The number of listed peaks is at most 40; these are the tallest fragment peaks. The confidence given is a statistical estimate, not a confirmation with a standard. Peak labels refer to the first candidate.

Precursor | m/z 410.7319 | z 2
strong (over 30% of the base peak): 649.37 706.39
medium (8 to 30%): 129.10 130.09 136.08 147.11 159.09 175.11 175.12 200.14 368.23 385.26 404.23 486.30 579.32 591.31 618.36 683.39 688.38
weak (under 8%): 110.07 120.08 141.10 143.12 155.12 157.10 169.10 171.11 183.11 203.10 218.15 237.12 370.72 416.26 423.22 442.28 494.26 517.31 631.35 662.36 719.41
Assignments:
ion	m/z
y1	147.11
y2	218.15
y3	404.23
y4	517.31
y5	618.36
y6	719.41
b2	203.10
y1-H2O	129.10
y1-NH3	130.09
y2-H2O	200.14
a2	175.11
W immonium	159.09
Candidates:
- TTTLWAK - 99%
PTMs: none
Chemical formula: C38H61N9O11
Cleavages seen: 6 of 6
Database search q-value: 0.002
Order not fixed by the main ion series: none

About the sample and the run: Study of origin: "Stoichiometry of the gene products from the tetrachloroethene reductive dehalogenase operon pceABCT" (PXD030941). For digestion, trypsin was used. Spectra from Orbitrap Exploris 480.